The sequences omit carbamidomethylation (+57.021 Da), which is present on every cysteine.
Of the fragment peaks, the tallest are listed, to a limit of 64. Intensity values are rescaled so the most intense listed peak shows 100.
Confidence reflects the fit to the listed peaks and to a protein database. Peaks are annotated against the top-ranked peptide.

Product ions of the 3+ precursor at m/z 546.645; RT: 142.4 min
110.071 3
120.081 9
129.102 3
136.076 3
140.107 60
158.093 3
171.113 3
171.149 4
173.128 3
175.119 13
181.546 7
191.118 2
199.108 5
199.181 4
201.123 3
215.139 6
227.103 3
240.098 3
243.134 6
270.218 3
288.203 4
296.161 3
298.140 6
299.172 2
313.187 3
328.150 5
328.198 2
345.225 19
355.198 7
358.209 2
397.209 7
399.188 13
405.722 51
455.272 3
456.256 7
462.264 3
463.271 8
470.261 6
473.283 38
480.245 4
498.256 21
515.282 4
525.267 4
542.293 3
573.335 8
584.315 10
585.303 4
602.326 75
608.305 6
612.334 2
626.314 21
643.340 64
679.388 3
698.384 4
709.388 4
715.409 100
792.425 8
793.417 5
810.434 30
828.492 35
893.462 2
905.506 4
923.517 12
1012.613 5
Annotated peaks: y1 +R 175.119; y2 +L 288.203; y3 +G 345.225; y4 +Q 473.283; y5 +E 602.326; y6 +L 715.409; y6++ 358.209; y7 +L 828.492; y8 +K(prop) 1012.613; b2 +TP 199.108; b3 +E 328.150; b4 +A 399.188; b5 +V 498.256; b6 +Q 626.314; b7 +K(prop) 810.434; b7++ 405.722; b8 +L 923.517; b8++ 462.264; y1-NH3 158.093; y3-NH3 328.198; y4-H2O 455.272; y4-NH3 456.256; y5-H2O 584.315; y5-NH3 585.303; y6-NH3 698.384; b5-H2O 480.245; b6-H2O 608.305; b7-H2O 792.425; b7-NH3 793.417; b7-NH3++ 397.209; b8-H2O 905.506; a2 171.113; a5 470.261; int. LE-CO 215.139; int. PE 227.103; int. LE 243.134; int. PEA 298.140; int. AVQ 299.172; int. QK(prop) 313.187; int. PEAVQ 525.267; int. PEAVQK(prop) 709.388
Sequence: TPEAVQK(prop)LLEQGLR
Confidence: 90%
Intensity explained: 73%
Cleavages seen: 12 of 13
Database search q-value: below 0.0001
Taxon: Homo sapiens
Stretches of unproven order: T1-P2

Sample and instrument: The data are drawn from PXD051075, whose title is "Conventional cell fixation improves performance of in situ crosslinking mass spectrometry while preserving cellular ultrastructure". Organisms in this study: Escherichia coli and Homo sapiens. Recorded for this sample: strain: A549; material: cells; treatment: no fixation; dose: 1 mM labeling reagent; time: 30 min labeling; medium: Ham's F-12K with 10% FBS. Digestion: trypsin. Note that the data were acquired on Orbitrap Eclipse with HCD fragmentation.